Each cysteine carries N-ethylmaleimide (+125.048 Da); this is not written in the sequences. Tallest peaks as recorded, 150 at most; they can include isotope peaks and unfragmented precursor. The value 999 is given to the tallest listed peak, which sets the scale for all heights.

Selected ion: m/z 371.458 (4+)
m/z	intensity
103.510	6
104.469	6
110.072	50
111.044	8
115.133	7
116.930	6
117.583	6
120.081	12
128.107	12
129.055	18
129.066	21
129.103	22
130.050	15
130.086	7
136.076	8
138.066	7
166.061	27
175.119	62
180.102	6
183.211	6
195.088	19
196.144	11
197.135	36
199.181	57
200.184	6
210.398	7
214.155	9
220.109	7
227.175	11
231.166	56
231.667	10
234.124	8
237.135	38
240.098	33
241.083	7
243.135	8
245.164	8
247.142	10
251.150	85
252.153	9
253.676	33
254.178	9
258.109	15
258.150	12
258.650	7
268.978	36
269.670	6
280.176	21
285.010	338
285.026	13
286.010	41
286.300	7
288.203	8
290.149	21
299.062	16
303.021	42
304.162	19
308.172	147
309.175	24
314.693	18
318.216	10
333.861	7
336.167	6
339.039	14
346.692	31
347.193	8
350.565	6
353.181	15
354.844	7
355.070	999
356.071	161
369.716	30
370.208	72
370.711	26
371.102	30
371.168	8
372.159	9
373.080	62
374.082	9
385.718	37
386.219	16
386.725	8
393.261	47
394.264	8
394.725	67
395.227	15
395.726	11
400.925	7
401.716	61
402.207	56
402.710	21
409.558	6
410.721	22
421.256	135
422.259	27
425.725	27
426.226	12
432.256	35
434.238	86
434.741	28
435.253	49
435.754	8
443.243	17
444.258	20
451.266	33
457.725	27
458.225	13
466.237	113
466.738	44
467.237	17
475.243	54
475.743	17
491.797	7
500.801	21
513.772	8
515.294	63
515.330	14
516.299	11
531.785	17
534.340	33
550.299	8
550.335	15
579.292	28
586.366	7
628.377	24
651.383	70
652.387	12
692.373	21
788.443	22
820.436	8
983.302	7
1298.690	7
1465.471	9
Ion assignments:
175.12: y_1+ +R
304.16: y_2+ +E
432.26: y_3+ +K
579.29: y_4+ +M(+15.99)
290.15: y_4++
692.37: y_5+ +I
346.69: y_5++
820.44: y_6+ +Q
410.72: y_6++
475.24: y_7++ +E
531.79: y_8++ +L
251.15: b_2+ +IH
308.17: b_3+ +G
421.26: b_4+ +I
534.34: b_5+ +L
515.29: y_4-CH4SO+
258.15: y_4-CH4SO++
628.38: y_5-CH4SO+
314.69: y_5-CH4SO++
401.72: y_6-H2O++
402.21: y_6-NH3++
443.24: y_7-CH4SO++
466.24: y_7-H2O++
280.18: a_3+
393.26: a_4+
110.07: imm H
252.15: b_2+ isotope
258.65: y_4-CH4SO++ isotope
309.18: b_3+ isotope
347.19: y_5++ isotope
394.26: a_4+ isotope
402.71: y_6-NH3++ isotope
422.26: b_4+ isotope
466.74: y_7-H2O++ isotope
467.24: y_7-H2O++ 2nd isotope
475.74: y_7++ isotope
516.30: y_4-CH4SO+ isotope
Assignment: IHGILEQIM(+15.99)KER
Probability: 0.99
Modified residues: oxidation on M9
Monoisotopic mass: 1481.8024 Da
Matched intensity: 30%
Cleavages seen: 10 of 11
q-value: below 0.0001
From protein: Secretory 24CD, isoform C (Sec24CD, M9PC99)
Residues: 1131-1142
Species: Drosophila melanogaster
Precursor neutral mass: 1481.803 Da
Likely co-fragmented peptide: LIVHTVYIR, charge 3, m/z 371.90; its peaks: b_2+ 227.18, y_2+ 288.20, y_3+ 451.27, y_4+ 550.34, y_5+ 651.38, y_6+ 788.44

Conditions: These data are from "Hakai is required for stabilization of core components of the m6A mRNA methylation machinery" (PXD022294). Sample source (organism): Drosophila melanogaster. Conditions of this sample: strain: S2R+; material: cells; genotype: control knockdown (lacZ dsRNA). Proteins were subjected to digestion with trypsin. Precursors were fragmented using HCD; instrument: Q Exactive Plus.